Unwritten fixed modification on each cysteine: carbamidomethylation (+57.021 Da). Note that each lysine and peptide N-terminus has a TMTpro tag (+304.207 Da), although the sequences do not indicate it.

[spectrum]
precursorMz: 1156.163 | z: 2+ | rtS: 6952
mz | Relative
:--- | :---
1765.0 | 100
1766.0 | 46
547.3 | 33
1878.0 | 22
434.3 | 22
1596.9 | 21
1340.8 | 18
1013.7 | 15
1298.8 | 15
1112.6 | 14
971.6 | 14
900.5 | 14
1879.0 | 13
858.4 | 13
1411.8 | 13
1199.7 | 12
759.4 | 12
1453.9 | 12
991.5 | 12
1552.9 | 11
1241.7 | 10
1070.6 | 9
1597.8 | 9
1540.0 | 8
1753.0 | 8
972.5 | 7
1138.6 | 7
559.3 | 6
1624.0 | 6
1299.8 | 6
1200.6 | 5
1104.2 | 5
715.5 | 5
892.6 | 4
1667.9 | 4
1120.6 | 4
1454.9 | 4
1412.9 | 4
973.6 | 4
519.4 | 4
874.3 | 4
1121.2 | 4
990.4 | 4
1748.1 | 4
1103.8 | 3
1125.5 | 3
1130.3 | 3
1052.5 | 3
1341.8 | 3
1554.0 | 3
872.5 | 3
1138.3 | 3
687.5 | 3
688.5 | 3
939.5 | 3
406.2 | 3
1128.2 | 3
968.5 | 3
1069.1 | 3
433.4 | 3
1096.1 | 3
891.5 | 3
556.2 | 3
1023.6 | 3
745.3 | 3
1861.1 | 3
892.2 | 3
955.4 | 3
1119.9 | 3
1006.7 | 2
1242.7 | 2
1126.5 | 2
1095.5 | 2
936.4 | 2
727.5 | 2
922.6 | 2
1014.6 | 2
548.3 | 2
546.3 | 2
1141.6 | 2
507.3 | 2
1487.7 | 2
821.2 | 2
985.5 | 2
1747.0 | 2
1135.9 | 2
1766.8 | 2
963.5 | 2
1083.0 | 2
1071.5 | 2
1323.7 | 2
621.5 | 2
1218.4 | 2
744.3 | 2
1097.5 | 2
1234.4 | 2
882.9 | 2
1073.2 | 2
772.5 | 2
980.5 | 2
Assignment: ELPAGQLVEVLVAELAEAR (firm, 99%)
Modified residues: only the fixed ones
Assigned peaks: {"1765.0": "y(17)", "1766.0": "y(17) isotope", "547.3": "b(2)", "1878.0": "y(18)", "434.3": "b(1)", "1596.9": "y(15)", "1340.8": "b(10)", "1013.7": "b(7)", "1298.8": "y(12)", "1112.6": "b(8)", "971.6": "y(9)", "900.5": "b(6)", "1879.0": "y(18) isotope", "858.4": "y(8)", "1411.8": "y(13)", "1199.7": "y(11)", "759.4": "y(7)", "1453.9": "b(11)", "1552.9": "b(12)", "1241.7": "b(9)", "1070.6": "y(10)", "1597.8": "y(15) isotope", "1540.0": "y(14)", "1753.0": "b(14)", "972.5": "y(9) isotope", "559.3": "y(5)", "1624.0": "b(13)", "1299.8": "y(12) isotope", "1200.6": "y(11) isotope", "715.5": "b(4)", "1667.9": "y(16)", "1454.9": "b(11) isotope", "1412.9": "y(13) isotope", "519.4": "a(2)", "1341.8": "b(10) isotope", "1554.0": "b(12) isotope", "872.5": "a(6)", "687.5": "a(4)", "939.5": "y(18)^2", "1861.1": "y(18)-NH3", "1242.7": "b(9) isotope", "1014.6": "b(7) isotope", "548.3": "b(2) isotope", "985.5": "a(7)", "1747.0": "y(17)-H2O", "1071.5": "y(10) isotope", "772.5": "b(5)"}

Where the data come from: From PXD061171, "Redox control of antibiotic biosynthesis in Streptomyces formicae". The sample derives from Streptomyces formicae. Recorded for this sample: material: whole-cell biomass; medium: SFM agar; time: 5 days growth. Protease used: trypsin. Fragmentation was carried out by CID, with Orbitrap Eclipse as the instrument. Fragment tolerance: 0.5 m/z.